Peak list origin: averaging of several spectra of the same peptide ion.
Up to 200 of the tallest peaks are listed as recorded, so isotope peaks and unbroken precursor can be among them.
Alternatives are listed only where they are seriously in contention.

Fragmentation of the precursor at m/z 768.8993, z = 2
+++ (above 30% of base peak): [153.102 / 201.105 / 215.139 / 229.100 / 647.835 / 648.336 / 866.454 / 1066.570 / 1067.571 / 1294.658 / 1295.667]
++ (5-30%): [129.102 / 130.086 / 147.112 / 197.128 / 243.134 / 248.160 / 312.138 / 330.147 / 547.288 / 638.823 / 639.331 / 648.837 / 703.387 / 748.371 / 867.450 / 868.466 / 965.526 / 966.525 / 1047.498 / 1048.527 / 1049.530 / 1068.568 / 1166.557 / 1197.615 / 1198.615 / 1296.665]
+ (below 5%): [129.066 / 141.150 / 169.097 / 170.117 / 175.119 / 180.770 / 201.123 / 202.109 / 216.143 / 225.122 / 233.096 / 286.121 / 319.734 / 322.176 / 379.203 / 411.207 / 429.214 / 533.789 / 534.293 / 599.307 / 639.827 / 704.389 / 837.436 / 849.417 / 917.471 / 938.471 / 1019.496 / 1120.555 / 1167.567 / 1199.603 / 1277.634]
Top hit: EIPMTVYRPAMTK
Certainty: very strong
Modified residues: none
Elemental formula: C68H113N17O19S2
Monoisotopic mass: 1535.7840 Da
Matched intensity: 86%
Backbone bonds with an ion: 10 of 12
Marked peaks: [(215.139, "a2"), (1066.570, "y9"), (647.835, "y11(2+)"), (1294.658, "y11"), (201.105, "int. PM-28"), (1295.667, "y11 isotope"), (648.336, "y11(2+) isotope"), (866.454, "y7"), (229.100, "int. PM"), (1067.571, "y9 isotope"), (1197.615, "y10"), (965.526, "y8"), (648.837, "y11(2+) 2nd isotope"), (330.147, "int. PMT"), (1198.615, "y10 isotope"), (129.102, "y1-18"), (147.112, "y1"), (867.450, "y7 isotope"), (547.288, "y5"), (312.138, "int. PMT-18"), (1296.665, "y11 2nd isotope"), (248.160, "y2"), (966.525, "y8 isotope"), (243.134, "b2"), (703.387, "y6"), (638.823, "y11-18(2+)"), (130.086, "y1-17"), (1068.568, "y9 2nd isotope"), (639.331, "y11-18(2+) isotope"), (748.371, "int. PMTVYR"), (868.466, "y7 2nd isotope"), (216.143, "a2 isotope"), (639.827, "y11-18(2+) 2nd isotope"), (233.096, "int. MT"), (201.123, "int. TV"), (534.293, "y9(2+) isotope"), (599.307, "y10(2+)"), (379.203, "y3"), (1277.634, "y11-17"), (704.389, "y6 isotope"), (322.176, "b3-18"), (429.214, "int. PMTV"), (533.789, "y9(2+)"), (1199.603, "y10 2nd isotope"), (202.109, "int. PM-28 isotope"), (849.417, "y7-17"), (225.122, "b2-18"), (169.097, "int. PA")]

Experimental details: Material from Mus musculus was analysed. Peptides were fragmented with HCD.